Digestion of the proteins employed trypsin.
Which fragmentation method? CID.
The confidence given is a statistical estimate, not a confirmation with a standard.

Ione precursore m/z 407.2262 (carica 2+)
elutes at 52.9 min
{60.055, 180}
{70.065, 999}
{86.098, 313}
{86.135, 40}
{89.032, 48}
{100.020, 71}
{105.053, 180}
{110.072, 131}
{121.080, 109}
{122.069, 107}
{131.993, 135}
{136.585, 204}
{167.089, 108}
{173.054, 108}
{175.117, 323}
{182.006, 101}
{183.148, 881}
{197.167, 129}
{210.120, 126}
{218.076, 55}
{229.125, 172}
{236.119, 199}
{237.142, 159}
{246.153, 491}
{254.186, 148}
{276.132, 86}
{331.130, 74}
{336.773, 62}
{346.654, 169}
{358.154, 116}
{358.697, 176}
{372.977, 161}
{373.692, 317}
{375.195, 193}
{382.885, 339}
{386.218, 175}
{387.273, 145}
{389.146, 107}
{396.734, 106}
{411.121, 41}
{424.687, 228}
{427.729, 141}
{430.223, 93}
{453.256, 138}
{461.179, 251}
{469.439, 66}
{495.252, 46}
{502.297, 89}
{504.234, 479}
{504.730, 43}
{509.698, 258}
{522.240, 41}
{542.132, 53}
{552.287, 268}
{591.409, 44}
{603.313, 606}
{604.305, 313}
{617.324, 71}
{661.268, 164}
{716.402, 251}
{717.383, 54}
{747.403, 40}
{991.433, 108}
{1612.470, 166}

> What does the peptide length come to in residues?
7 residues.

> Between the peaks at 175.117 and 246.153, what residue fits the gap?
The gap is 71.036, which matches alanine (A), residue mass 71.037.

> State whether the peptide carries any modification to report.
The answer is no.

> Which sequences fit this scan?
PLVEEAR (secure, 99%)

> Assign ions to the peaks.
P immonium	70.065
a2+	183.148
y2+	246.153
y4+	504.234
y1+	175.117
L/I immonium	86.098
y3+	375.195
y6++	358.697
y2-NH3+	229.125

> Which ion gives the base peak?
That peak, m/z 70.065, is P immonium: the immonium ion of proline.

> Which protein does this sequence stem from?
carbonic anhydrase (cynT, I3R357), residues 135 to 141.